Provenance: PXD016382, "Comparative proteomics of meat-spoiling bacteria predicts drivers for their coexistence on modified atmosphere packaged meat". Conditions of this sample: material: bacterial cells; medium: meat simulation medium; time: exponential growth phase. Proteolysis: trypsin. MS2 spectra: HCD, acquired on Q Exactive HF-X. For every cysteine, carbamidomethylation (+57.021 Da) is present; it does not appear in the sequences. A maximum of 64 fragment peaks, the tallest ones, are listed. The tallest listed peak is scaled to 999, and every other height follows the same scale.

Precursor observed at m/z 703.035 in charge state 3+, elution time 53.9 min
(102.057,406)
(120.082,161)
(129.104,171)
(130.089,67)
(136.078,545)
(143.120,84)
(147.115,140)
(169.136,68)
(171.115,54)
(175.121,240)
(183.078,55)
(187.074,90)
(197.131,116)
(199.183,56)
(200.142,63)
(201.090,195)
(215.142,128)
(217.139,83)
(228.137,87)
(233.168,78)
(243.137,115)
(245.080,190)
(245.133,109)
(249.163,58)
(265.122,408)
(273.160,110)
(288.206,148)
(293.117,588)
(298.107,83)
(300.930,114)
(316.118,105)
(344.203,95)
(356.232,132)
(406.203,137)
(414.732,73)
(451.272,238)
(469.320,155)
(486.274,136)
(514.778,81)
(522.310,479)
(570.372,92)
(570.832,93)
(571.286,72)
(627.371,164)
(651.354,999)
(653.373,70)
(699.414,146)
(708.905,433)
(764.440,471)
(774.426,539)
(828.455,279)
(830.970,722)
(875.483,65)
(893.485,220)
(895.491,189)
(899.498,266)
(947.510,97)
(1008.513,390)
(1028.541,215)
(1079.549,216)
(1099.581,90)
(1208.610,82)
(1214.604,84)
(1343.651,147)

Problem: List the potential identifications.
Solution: KQVLTEEAEADEIEAYLR, confident

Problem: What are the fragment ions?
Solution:
y1 175.12
y2 288.21
y3 451.27
y4 522.31
y5 651.35
y6 764.44
y7 893.49
y8 1008.51
y9 1079.55
b3 356.23
b4 469.32
b5 570.37
b6 699.41
b7 828.46
b7++ 414.73
b8 899.50
b9 1028.54
b9++ 514.78
b10 1099.58
b11 1214.60
b12 1343.65
y7-H2O 875.48
b2-H2O++ 120.08
internal-EA-H2O 183.08
internal-AD 187.07
internal-LT-H2O 197.13
internal-QV-CO 200.14
internal-EA 201.09
internal-LT 215.14
internal-QV 228.14
internal-EI 243.14
internal-DE 245.08
internal-EAD-H2O 298.11
internal-EAD 316.12
immonium E 102.06
immonium Y 136.08

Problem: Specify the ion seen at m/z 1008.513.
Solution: You are looking at y8 at m/z 1008.513, which corresponds to the last 8 residues (DEIEAYLR), charge 1+.

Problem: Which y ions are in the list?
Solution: y1, y2, y3, y4, y5, y6, y7, y8 and y9.